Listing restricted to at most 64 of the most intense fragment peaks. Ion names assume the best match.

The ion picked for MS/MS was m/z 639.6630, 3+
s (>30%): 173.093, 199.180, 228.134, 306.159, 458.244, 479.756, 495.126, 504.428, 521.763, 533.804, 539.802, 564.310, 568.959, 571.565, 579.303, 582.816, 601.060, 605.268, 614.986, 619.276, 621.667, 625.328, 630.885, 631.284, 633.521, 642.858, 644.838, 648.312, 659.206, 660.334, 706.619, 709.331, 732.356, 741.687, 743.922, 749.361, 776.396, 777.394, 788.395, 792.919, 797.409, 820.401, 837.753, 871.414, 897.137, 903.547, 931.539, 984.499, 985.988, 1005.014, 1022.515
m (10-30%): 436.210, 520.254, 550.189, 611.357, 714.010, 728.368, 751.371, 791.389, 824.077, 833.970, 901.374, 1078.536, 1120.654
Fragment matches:
306.159,y2 +MR
520.254,y4 +VD
648.312,y5 +Q
749.361,y6 +T
820.401,y7 +A
871.414,b6
436.210,b6^2+
984.499,b7 +L
631.284,y5-NH3
579.303,y10-H2O^2+
797.409,b13-H2O^2+
Assignment: K[GG]LQEEELLATQVDMR 99%
PTMs: a diglycine remnant of ubiquitin on K1
Elemental formula: C80H137N23O29S
Precursor mass error: -0.1 ppm
Intensity explained: 24%
Protein: Coiled-coil domain-containing protein 50 (CCDC50, Q8IVM0)
Position in protein: 181-195
Measured neutral mass: 1915.967 Da

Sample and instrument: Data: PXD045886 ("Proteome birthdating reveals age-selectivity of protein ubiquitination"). The sample comes from Homo sapiens. The study develops proteome birthdating, which barcodes proteins by their time of synthesis with NeuCode isotopic lysine labels, to measure turnover and the age distribution of ubiquitinated proteins in human cells. These two runs are vehicle (DMSO) treated replicates. Sample conditions: treatment: vehicle (DMSO). Digested with trypsin. The fragmentation method was HCD, and the measurements were made on Orbitrap Fusion Lumos.